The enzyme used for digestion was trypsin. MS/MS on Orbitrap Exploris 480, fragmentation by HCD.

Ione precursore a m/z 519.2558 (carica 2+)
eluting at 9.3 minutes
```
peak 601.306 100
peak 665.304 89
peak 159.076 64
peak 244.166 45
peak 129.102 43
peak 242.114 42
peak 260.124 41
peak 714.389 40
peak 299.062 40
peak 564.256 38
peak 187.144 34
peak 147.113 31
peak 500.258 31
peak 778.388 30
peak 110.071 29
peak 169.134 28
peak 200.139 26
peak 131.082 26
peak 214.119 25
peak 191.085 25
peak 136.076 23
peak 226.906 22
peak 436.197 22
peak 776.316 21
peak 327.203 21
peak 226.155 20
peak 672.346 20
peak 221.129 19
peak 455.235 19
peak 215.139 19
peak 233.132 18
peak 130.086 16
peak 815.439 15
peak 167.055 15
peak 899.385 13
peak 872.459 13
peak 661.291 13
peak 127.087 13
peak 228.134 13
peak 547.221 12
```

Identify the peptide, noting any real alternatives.
1. TGTLTQNRM(ox) (0.99)

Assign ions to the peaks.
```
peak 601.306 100 y5-CH4SO
peak 665.304 89 y5
peak 159.076 64 b2
peak 244.166 45 unknown
peak 129.102 43 unknown
peak 242.114 42 b3-H2O
peak 260.124 41 b3
peak 714.389 40 y6-CH4SO
peak 299.062 40 unknown
peak 564.256 38 y4
peak 187.144 34 unknown
peak 147.113 31 unknown
peak 500.258 31 y4-CH4SO
peak 778.388 30 y6
peak 110.071 29 unknown
peak 169.134 28 unknown
peak 200.139 26 unknown
peak 131.082 26 a2
peak 214.119 25 unknown
peak 191.085 25 unknown
peak 136.076 23 unknown
peak 226.906 22 unknown
peak 436.197 22 y3
peak 776.316 21 unknown
peak 327.203 21 unknown
peak 226.155 20 unknown
peak 672.346 20 unknown
peak 221.129 19 unknown
peak 455.235 19 unknown
peak 215.139 19 unknown
peak 233.132 18 unknown
peak 130.086 16 unknown
peak 815.439 15 y7-CH4SO
peak 167.055 15 unknown
peak 899.385 13 unknown
peak 872.459 13 b8
peak 661.291 13 unknown
peak 127.087 13 unknown
peak 228.134 13 unknown
peak 547.221 12 unknown
```

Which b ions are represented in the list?
b2, b3 and b8.